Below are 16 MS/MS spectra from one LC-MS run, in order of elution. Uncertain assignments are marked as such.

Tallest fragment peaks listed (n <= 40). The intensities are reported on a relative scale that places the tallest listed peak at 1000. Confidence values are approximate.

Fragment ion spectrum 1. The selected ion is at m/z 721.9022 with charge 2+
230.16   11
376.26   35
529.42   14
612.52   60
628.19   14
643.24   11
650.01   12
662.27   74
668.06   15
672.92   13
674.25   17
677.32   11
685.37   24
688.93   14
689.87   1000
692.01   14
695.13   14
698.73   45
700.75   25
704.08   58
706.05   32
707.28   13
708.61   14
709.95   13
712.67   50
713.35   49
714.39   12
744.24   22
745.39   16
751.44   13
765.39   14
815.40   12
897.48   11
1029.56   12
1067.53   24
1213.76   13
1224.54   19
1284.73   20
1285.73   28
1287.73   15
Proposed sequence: [TMT6plex]-EK[Acetyl]VM[Oxidation]YEK[TMT6plex] 0.90
Mods: a TMT 6/10/11-plex tag on the N-terminus, acetylation on K2, oxidation on M4 and a TMT 6/10/11-plex tag on K7; Molecular formula: C59[13C]8H109N11[15N]2O19S; Cleavages seen: 1 of 6
Ions assigned:
376.26  y1

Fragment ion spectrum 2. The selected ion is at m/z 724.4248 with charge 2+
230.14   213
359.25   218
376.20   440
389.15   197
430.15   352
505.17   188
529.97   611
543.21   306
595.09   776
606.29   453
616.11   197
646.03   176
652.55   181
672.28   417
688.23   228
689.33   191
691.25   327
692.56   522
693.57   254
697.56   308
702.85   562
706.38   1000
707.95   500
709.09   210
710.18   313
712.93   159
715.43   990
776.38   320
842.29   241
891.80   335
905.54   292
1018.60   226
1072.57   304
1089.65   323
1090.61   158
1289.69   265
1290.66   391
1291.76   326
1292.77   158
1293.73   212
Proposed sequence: [TMT6plex]-EALEK[Acetyl]TEK[TMT6plex] 0.99
Mods: a TMT 6/10/11-plex tag on the N-terminus, acetylation on K5 and a TMT 6/10/11-plex tag on K8; Molecular formula: C58[13C]8H112N12[15N]2O21; Cleavages seen: 7 of 7
Ions assigned:
715.43  p-H2O++
606.29  y3
376.20  y1
672.28  b4
430.15  b2
1089.65  y7
776.38  y4
543.21  b3
1072.57  b7
905.54  y5
842.29  b5
1018.60  y6
359.25  b1 or y1-NH3
389.15  y4++
505.17  y2
1090.61  y7 isotope

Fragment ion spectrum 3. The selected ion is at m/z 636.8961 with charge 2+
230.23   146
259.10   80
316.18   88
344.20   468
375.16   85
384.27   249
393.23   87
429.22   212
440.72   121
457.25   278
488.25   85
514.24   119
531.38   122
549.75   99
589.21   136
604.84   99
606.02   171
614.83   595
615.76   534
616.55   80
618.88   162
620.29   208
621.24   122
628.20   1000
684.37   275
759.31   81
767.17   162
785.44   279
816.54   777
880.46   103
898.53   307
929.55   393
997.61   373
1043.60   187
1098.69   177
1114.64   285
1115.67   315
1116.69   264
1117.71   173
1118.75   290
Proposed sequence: [TMT6plex]-NIGK[Acetyl]TLVTR 0.99
Mods: a TMT 6/10/11-plex tag on the N-terminus and acetylation on K4; Molecular formula: C53[13C]4H102N15[15N]O16; Cleavages seen: 8 of 8
Ions assigned:
628.20  p-H2O++
816.54  y7
344.20  b1
929.55  y8
997.61  b7
898.53  b6
785.44  b5
457.25  b2
684.37  b4
429.22  a2
1098.69  b8
589.21  y5
514.24  b3
880.46  b6-H2O
316.18  a1
393.23  b5++
488.25  y4
375.16  y3
759.31  y6
259.10  y2-NH3

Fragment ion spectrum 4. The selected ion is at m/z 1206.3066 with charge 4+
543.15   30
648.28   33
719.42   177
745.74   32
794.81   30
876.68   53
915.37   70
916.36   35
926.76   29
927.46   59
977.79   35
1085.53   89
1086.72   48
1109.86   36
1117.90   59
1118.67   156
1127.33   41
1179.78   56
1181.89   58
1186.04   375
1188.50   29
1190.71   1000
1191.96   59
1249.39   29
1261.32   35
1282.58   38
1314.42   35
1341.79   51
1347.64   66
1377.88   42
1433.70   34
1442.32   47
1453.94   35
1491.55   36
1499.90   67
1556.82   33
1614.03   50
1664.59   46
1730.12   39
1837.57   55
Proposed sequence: [TMT6plex]-DSESAPVK[Acetyl]GGTM[Oxidation]TDLDEQEDESMETTGK[TMT6plex]DEDENSTGNK[TMT6plex] 0.35; else [TMT6plex]-DSESAPVK[Acetyl]GGTMTDLDEQEDESM[Oxidation]ETTGK[TMT6plex]DEDENSTGNK[TMT6plex] 0.25; else none of these 0.40
Ions assigned, taking the likeliest candidate:
719.42  b5
1085.53  b8
915.37  b7
876.68  y12++
1086.72  b8 isotope
916.36  b7 isotope

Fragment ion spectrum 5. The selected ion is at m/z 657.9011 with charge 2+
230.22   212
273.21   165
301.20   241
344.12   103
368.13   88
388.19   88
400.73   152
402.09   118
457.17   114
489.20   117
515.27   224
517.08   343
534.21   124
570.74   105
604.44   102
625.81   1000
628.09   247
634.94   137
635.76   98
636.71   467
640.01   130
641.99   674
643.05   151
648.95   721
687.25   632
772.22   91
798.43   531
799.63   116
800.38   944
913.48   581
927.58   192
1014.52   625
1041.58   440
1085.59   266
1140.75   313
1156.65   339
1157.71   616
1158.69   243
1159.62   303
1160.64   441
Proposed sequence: [TMT6plex]-ASEK[Acetyl]ILQVR 0.99
Mods: a TMT 6/10/11-plex tag on the N-terminus and acetylation on K4; Molecular formula: C55[13C]4H104N15[15N]O17; Cleavages seen: 8 of 8
Ions assigned:
800.38  b5
648.95  p-H2O++
687.25  b4
1014.52  y8
913.48  b6
798.43  y6
1041.58  b7
517.08  b3
1140.75  b8
301.20  b1
515.27  y4
927.58  y7
273.21  a1
400.73  b5++
402.09  y3
489.20  a3
457.17  b6++
570.74  b8++
344.12  b4++
388.19  b2

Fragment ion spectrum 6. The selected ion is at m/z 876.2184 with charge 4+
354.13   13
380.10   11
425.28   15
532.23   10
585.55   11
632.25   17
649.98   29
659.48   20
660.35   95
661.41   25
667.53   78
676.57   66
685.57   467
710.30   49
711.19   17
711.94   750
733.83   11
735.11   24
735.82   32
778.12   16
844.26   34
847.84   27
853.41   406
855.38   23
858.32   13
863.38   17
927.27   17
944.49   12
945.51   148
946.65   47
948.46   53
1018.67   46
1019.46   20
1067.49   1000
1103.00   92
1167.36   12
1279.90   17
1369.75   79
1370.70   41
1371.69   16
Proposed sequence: [TMT6plex]-SSQQPSTPQQAPPGQPQQGTFVAHK[Acetyl]EIK[TMT6plex] 0.90
Mods: a TMT 6/10/11-plex tag on the N-terminus, acetylation on K25 and a TMT 6/10/11-plex tag on K28; Molecular formula: C148[13C]8H247N41[15N]2O48; Cleavages seen: 6 of 27
Ions assigned:
1067.49  y17++
711.94  y17+++
685.57  b11++
853.41  y21+++
945.51  b7
660.35  b4
1103.00  y18++
1369.75  b11
948.46  y24+++
946.65  b7 isotope
1018.67  y16++
1370.70  b11 isotope
844.26  b6
649.98  b10++
661.41  b4 isotope

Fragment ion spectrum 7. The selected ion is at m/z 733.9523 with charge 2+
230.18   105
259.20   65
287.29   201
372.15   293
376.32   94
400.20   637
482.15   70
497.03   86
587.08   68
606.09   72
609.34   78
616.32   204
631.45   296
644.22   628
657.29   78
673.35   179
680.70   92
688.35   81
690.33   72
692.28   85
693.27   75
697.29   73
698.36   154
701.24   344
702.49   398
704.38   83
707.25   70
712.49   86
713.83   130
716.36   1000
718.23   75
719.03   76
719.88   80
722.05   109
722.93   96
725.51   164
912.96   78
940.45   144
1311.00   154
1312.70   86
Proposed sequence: [TMT6plex]-AVSK[Acetyl]LYASK[TMT6plex] 0.60; else none of these 0.40
Ions assigned:
400.20  b2
372.15  a2
376.32  y1
657.29  b4
697.29  y4

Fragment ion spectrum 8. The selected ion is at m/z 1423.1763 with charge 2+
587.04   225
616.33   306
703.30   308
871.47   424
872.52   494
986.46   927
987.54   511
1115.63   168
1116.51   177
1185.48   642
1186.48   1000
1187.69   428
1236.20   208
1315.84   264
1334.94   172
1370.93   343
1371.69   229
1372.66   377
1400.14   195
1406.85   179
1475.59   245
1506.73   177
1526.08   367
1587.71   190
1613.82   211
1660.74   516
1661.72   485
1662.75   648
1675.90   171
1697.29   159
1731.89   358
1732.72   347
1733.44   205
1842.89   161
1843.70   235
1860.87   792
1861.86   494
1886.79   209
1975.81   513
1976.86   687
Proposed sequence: [TMT6plex]-WGLGLDDEGSSQGEPQSK[Acetyl]SPQESR 0.90
Mods: a TMT 6/10/11-plex tag on the N-terminus and acetylation on K18; Molecular formula: C116[13C]4H186N33[15N]O46; Cleavages seen: 6 of 23
Ions assigned:
986.46  b7
1185.48  y10
1660.74  b14
987.54  b7 isotope
1661.72  b14 isotope
871.47  b6
703.30  y6
616.33  y5
1115.63  b8

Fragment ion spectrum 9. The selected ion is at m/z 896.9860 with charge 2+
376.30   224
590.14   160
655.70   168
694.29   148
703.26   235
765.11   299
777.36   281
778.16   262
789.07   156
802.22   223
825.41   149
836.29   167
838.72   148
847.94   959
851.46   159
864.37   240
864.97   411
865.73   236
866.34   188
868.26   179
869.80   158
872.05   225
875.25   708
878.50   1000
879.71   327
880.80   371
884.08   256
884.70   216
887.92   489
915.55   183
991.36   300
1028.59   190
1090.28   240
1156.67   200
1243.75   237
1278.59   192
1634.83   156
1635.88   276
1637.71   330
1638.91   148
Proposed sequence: [TMT6plex]-C[Carbamidomethyl]C[Carbamidomethyl]SGAIIVLTK[Acetyl]SGR 0.99
Mods: a TMT 6/10/11-plex tag on the N-terminus, carbamidomethylation on C1, carbamidomethylation on C2 and acetylation on K11; Molecular formula: C72[13C]4H134N21[15N]O23S2; Cleavages seen: 8 of 13
Ions assigned:
878.50  b6
887.92  p-H2O++
991.36  b7
765.11  b5
1090.28  b8
1243.75  y12
703.26  y6
802.22  y7
1156.67  y11
1028.59  y9
915.55  y8
590.14  y5
694.29  b4

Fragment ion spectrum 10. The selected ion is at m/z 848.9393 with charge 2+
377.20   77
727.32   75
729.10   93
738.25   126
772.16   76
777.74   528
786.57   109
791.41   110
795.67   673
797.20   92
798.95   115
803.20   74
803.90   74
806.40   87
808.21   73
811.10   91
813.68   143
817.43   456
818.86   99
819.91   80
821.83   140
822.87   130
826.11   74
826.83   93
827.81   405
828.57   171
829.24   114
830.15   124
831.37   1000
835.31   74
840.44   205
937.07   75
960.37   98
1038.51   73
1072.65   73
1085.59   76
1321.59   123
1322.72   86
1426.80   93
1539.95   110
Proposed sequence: [TMT6plex]-FTFIEK[Acetyl]C[Carbamidomethyl]NNPR 0.90
Mods: a TMT 6/10/11-plex tag on the N-terminus, acetylation on K6 and carbamidomethylation on C7; Molecular formula: C73[13C]4H118N19[15N]O21S; Cleavages seen: 4 of 10
Ions assigned:
738.25  b4
830.15  y6
377.20  b1
1072.65  y8

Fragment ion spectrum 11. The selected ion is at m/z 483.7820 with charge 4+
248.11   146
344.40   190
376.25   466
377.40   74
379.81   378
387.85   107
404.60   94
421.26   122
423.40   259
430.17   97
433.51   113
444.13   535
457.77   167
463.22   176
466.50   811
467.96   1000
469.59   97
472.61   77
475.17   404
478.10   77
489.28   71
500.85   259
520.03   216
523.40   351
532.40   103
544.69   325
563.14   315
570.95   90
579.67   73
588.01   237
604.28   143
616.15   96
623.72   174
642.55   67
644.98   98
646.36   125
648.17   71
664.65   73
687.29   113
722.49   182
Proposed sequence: [TMT6plex]-SVEAAAELSAK[Acetyl]DLK[TMT6plex] 0.99
Mods: a TMT 6/10/11-plex tag on the N-terminus, acetylation on K11 and a TMT 6/10/11-plex tag on K14; Molecular formula: C79[13C]8H148N18[15N]2O28; Cleavages seen: 10 of 13
Ions assigned:
444.13  b7++
376.25  y1
523.40  y7++
544.69  b9++
423.40  y5++
500.85  b8++
588.01  y8++
722.49  b12++
623.72  y9++
604.28  y3
687.29  b5
387.85  y4++
616.15  b4
570.95  b10-H2O++
377.40  y1 isotope
664.65  b11++
489.28  y2

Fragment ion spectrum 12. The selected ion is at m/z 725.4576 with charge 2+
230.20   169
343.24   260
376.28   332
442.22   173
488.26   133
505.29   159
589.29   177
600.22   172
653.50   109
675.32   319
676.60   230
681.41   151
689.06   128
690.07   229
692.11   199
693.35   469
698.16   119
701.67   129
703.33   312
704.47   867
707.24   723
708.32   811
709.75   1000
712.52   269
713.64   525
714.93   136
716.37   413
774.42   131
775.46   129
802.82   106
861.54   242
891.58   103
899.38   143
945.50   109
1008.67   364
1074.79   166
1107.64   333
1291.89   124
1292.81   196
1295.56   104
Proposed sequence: [TMT6plex]-IVFSVK[Acetyl]EK[TMT6plex] 0.99
Mods: a TMT 6/10/11-plex tag on the N-terminus, acetylation on K6 and a TMT 6/10/11-plex tag on K8; Molecular formula: C63[13C]8H118N12[15N]2O17; Cleavages seen: 7 of 7
Ions assigned:
716.37  p-H2O++
1008.67  y6
1107.64  y7
376.28  y1
675.32  y3
343.24  b1
861.54  y5
676.60  b4
589.29  b3
442.22  b2
1074.79  b7
505.29  y2
488.26  y2-NH3
774.42  y4
945.50  b6

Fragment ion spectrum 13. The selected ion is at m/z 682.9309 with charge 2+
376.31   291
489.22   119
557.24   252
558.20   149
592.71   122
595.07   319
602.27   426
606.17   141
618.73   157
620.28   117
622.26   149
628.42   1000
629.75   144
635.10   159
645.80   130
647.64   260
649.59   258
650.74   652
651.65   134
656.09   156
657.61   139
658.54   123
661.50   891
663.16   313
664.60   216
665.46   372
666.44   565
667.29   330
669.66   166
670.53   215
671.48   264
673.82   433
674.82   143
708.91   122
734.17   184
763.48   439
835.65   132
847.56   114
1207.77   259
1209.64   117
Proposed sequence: [TMT6plex]-TK[Acetyl]FDLLK[TMT6plex] 0.90
Mods: a TMT 6/10/11-plex tag on the N-terminus, acetylation on K2 and a TMT 6/10/11-plex tag on K7; Molecular formula: C59[13C]8H111N11[15N]2O16; Cleavages seen: 3 of 6
Ions assigned:
763.48  b4
673.82  p-H2O++
602.27  y3
376.31  y1
489.22  y2
620.28  a3
847.56  y5-NH3

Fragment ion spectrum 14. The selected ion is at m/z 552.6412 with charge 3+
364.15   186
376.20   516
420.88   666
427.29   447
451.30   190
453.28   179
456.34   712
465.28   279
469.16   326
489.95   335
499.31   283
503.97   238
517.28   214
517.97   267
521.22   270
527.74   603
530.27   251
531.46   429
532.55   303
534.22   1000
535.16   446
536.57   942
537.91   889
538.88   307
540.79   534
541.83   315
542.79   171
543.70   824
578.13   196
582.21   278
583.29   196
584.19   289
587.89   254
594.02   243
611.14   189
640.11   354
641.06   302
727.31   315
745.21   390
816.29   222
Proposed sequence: [TMT6plex]-SPTLVIAYLM[Oxidation]M[Oxidation]R 0.90
Mods: a TMT 6/10/11-plex tag on the N-terminus, oxidation on M10 and oxidation on M11; Molecular formula: C71[13C]4H127N16[15N]O20S2; Cleavages seen: 5 of 11
Ions assigned:
537.91  b8++
456.34  b7++
420.88  b6++
745.21  y5
469.16  y3
727.31  b5 or y5-H2O
465.28  y7++
582.21  y4
816.29  y6

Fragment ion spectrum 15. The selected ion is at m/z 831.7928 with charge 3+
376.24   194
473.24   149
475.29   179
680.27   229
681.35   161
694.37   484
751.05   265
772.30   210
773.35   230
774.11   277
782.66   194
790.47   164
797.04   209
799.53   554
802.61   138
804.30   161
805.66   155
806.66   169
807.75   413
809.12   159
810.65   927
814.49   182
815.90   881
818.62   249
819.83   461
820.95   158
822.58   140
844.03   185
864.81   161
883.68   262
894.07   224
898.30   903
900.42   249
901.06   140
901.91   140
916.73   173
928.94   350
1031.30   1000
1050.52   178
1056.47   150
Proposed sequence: [TMT6plex]-LTAASVGVQGSGWGWLGFNK[TMT6plex] 0.90
Mods: a TMT 6/10/11-plex tag on the N-terminus and a TMT 6/10/11-plex tag on K20; Molecular formula: C110[13C]8H179N27[15N]2O30; Cleavages seen: 8 of 19
Ions assigned:
694.37  y4
807.75  y5
928.94  b17++
751.05  b14++
900.42  b16++
772.30  b6
376.24  y1
844.03  b15++
1050.52  y7
790.47  y5-NH3
1056.47  b9
473.24  y2-NH3

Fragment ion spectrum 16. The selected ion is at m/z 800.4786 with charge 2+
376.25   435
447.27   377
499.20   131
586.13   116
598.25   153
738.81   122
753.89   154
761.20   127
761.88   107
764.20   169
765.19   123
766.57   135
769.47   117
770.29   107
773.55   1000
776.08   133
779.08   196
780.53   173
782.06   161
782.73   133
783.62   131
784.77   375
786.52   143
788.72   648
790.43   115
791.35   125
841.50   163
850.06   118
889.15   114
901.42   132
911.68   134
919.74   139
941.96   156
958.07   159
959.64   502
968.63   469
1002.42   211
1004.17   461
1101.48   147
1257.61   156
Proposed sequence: [TMT6plex]-LGVVYFLQYIR 0.60; else none of these 0.40
Ions assigned:
1002.42  y7
1257.61  y10
598.25  b4
1101.48  y8
499.20  b3
761.20  b5
791.35  p-H2O++

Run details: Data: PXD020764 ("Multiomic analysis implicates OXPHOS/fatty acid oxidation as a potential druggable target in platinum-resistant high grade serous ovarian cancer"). The sample is from Homo sapiens. Cell lysates digested, acetyl-lysine peptides enriched with an antibody, TMT-10plex labelled with a pooled bridge channel, analysed by LC-MS/MS on an Orbitrap Fusion. The sample: material: cells; health: high grade serous ovarian cancer; extract: acetyl-lysine peptide enrichment (acetylome); multiplexed conditions: cell line pairs (platinum-sensitive and resistant), carboplatin 8 h, 24 h or vehicle, plus bridge channel. Enzyme used for proteolysis: trypsin. Instrument and fragmentation method: Orbitrap Fusion, CID. The fragment scans are low resolution (about ±0.5 m/z).